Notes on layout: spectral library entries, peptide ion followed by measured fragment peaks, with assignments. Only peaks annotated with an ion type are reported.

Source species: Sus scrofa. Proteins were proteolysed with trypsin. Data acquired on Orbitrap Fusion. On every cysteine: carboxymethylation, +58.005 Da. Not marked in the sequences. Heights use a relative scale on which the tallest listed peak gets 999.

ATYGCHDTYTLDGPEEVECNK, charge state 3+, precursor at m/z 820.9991
173.092 155 b(2)
227.102 179 internal PE
244.130 106 y(2)-17
261.156 151 y(2)
284.124 135 internal GPE
356.148 127 internal PEE
422.171 286 y(3)
503.215 999 y(8)^2+
531.722 165 y(9)^2+
551.216 513 y(4)
577.219 142 b(10)-18^2+
577.723 188 b(10)-18^2+ isotope
650.282 474 y(5)
691.268 179 b(12)-18^2+
779.325 597 y(6)
806.275 191 b(7)
889.311 181 b(8)-18
907.329 382 b(8)
908.363 433 y(7)
1005.420 773 y(8)
1052.384 275 b(9)-18
1062.440 967 y(9)
1070.391 443 b(9)
1153.429 968 b(10)-18
1159.458 284 y(10)-18
1160.438 207 y(10)-17
1171.433 475 b(10)
1177.469 962 y(10)
1266.513 175 b(11)-18
1284.517 211 b(11)
1290.531 191 y(11)
1399.535 471 b(12)
1456.564 357 b(13)
Conf.: near certain

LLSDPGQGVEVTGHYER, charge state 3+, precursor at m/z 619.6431
175.118 42 y(1)
199.180 563 a(2)
227.175 175 b(2)
283.140 52 internal PGQ
381.677 47 y(6)^2+
411.223 43 b(4)-18
439.229 59 internal PGQGV
467.228 58 y(3)
604.287 56 y(4)
661.309 101 y(5)
666.319 65 y(12)^2+
705.846 62 y(13)-18^2+
706.340 119 y(13)-17^2+
714.849 999 y(13)^2+
762.351 182 y(6)
772.361 61 y(14)^2+
772.866 67 y(14)^2+ isotope
815.878 187 y(15)^2+
816.383 219 y(15)^2+ isotope
861.424 101 y(7)
990.465 210 y(8)
1089.529 73 y(9)
1146.555 230 y(10)
1331.647 58 y(12)
Conf.: near certain